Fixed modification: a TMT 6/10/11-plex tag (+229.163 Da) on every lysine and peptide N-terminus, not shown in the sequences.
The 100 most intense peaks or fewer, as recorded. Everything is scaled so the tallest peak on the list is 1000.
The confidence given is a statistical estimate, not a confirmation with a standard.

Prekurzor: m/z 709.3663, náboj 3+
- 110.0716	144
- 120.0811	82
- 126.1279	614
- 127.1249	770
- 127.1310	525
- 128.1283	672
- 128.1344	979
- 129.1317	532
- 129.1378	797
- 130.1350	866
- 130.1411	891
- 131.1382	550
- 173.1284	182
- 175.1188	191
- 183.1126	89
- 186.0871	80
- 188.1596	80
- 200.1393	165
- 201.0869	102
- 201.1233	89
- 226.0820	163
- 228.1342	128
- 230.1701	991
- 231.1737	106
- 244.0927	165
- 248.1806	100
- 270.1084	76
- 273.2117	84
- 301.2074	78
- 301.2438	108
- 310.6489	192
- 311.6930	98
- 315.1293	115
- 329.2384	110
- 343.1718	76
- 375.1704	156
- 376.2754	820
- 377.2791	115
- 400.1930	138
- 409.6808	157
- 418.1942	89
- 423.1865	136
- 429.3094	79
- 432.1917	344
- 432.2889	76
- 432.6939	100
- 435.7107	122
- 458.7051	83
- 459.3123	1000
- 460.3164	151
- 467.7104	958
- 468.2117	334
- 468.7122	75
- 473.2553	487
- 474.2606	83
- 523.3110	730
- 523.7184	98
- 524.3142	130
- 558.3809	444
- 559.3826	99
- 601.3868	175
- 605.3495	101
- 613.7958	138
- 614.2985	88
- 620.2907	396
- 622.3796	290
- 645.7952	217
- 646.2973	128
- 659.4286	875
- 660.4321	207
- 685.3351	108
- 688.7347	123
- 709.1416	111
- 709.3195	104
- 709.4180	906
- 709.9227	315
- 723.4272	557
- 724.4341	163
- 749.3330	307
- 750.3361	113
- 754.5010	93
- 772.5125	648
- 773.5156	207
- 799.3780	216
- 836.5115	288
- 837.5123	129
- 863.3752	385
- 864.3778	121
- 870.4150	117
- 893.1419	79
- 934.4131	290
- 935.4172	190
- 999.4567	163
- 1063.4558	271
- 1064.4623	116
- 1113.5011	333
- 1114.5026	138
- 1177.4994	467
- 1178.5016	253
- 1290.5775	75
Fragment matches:
  376.2754 y1
  523.3110 y2
  622.3796 y3
  311.6930 y3 2+
  723.4272 y4
  836.5115 y5
  301.2074 b1
  473.2553 b3
  620.2907 b4
  749.3330 b5
  863.3752 b6
  934.4131 b7
  1063.4558 b8
  1177.4994 b9
  1290.5775 b10
  459.3123 y2-CH4SO
  558.3809 y3-CH4SO
  605.3495 y3-NH3
  659.4286 y4-CH4SO
  772.5125 y5-CH4SO
  685.3351 b5-CH4SO
  799.3780 b6-CH4SO
  870.4150 b7-CH4SO
  999.4567 b8-CH4SO
  1113.5011 b9-CH4SO
  273.2117 a1
  315.1293 ENA internal
  230.1701 tag ion
  126.1279 tag reporter
  127.1249 tag reporter
  127.1310 tag reporter
  128.1283 tag reporter
  128.1344 tag reporter
  129.1317 tag reporter
  129.1378 tag reporter
  130.1350 tag reporter
  130.1411 tag reporter
  131.1382 tag reporter
  231.1737 tag ion isotope
  377.2791 y1 isotope
  460.3164 y2-CH4SO isotope
  474.2606 b3 isotope
  524.3142 y2 isotope
  559.3826 y3-CH4SO isotope
  660.4321 y4-CH4SO isotope
  724.4341 y4 isotope
  750.3361 b5 isotope
  773.5156 y5-CH4SO isotope
  837.5123 y5 isotope
  864.3778 b6 isotope
  935.4172 b7 isotope
  1064.4623 b8 isotope
  1114.5026 b9-CH4SO isotope
  1178.5016 b9 isotope
Leading candidate: AGDM[+15.9949]ENAENILTVM[+15.9949]K
Match confidence: confident
Modifications: oxidation on M4 and oxidation on M14
Calculated mass: 2125.0801 Da
Share of listed intensity explained: 72%
Bonds covered: 13 of 14
From protein: Leucine-rich PPR motif-containing protein, mitochondrial (LRPPRC, F6YN63)
Residues: 246-260
Stretches of unproven order: G2-D3

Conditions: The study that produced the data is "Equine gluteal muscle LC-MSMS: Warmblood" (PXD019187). Sample origin: Equus caballus. The study asks which molecular changes drive myofibrillar myopathy (MFM) in Warmblood horses. Gluteus medius biopsies from 5 MFM and 4 control Warmblood horses were profiled by TMT10 quantitative proteomics alongside a separate mRNA-seq dataset. The sample: strain: Warmblood; material: gluteus medius muscle; mixed groups: myofibrillar myopathy and control horses in one TMT10 set; extract: RIPA buffer protein extract, tryptic peptides. Digestion was done with trypsin. Note that the instrument was Q Exactive HF.